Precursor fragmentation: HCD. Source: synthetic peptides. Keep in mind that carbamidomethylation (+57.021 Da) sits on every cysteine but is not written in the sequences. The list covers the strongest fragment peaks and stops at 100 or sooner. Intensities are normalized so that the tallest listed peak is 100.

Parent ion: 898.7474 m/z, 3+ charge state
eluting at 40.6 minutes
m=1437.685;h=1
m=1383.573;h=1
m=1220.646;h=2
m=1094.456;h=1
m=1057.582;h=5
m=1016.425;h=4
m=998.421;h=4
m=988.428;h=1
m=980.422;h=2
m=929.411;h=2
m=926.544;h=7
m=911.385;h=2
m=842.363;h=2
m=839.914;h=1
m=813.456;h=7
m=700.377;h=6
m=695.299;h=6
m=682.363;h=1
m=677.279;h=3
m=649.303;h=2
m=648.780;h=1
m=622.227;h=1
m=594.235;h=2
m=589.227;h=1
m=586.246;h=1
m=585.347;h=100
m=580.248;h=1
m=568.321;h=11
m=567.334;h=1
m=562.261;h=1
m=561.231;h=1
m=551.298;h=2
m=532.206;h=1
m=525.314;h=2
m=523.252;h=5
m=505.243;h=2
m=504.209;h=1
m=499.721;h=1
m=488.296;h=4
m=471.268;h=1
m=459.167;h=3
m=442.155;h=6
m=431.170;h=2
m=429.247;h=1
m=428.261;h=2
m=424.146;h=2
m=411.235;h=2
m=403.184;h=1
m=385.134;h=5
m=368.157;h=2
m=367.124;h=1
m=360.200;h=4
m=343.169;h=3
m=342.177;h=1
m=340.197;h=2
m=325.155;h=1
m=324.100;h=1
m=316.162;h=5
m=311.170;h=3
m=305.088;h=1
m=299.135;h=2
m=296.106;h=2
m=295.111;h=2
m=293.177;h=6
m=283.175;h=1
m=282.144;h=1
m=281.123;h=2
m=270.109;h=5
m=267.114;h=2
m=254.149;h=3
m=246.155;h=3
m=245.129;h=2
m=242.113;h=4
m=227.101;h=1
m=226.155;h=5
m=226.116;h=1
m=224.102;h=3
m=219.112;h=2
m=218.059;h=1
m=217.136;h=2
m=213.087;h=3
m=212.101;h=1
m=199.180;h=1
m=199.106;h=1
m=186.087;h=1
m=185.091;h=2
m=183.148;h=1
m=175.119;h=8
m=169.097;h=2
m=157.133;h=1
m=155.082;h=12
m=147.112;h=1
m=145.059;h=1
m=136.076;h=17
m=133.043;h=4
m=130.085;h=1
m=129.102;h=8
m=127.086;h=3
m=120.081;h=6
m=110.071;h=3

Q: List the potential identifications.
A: PGVGPDGDFSSPGSGCYMLLDPKNAR 99%

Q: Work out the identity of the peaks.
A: 175.12 (y1) | 246.16 (y2) | 360.20 (y3) | 488.30 (y4) | 585.35 (y5) | 293.18 (y5++) | 700.38 (y6) | 813.46 (y7) | 926.54 (y8) | 1057.58 (y9) | 1220.65 (y10) | 1437.69 (y12) | 839.91 (y15++) | 155.08 (b2) | 254.15 (b3) | 311.17 (b4) | 523.25 (b6) | 695.30 (b8) | 842.36 (b9) | 929.41 (b10) | 1016.43 (b11) | 343.17 (y3-NH3) | 471.27 (y4-NH3) | 568.32 (y5-NH3) | 682.36 (y6-H2O) | 342.18 (y6-NH3++) | 505.24 (b6-H2O) | 562.26 (b7-H2O) | 677.28 (b8-H2O) | 911.39 (b10-H2O) | 998.42 (b11-H2O) | 127.09 (a2) | 226.16 (a3) | 283.18 (a4) | 145.06 (GS internal) | 185.09 (SP internal) | 186.09 (NA internal) | 213.09 (PD internal) | 218.06 (GC internal) | 224.10 (SPG-H2O internal) | 242.11 (SPG internal) | 267.11 (YM-CO internal) | 270.11 (GPD internal) | 295.11 (YM internal) | 296.11 (CY-CO internal) | 299.14 (PGSG internal) | 324.10 (CY internal) | 340.20 (PKN internal) | 385.13 (PDGD internal) | 411.24 (PKNA internal) | 459.17 (PGSGC internal) | 532.21 (PDGDF internal) | 622.23 (PGSGCY internal) | 120.08 (imm F) | 133.04 (imm C(cam)) | 136.08 (imm Y)

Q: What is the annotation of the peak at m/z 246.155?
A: The peak at m/z 246.155 is the ion y2, which here means the last 2 residues (AR), charge 1+.

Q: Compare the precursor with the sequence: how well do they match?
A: With a calculated m/z of 898.7477, the error comes to -0.4 ppm.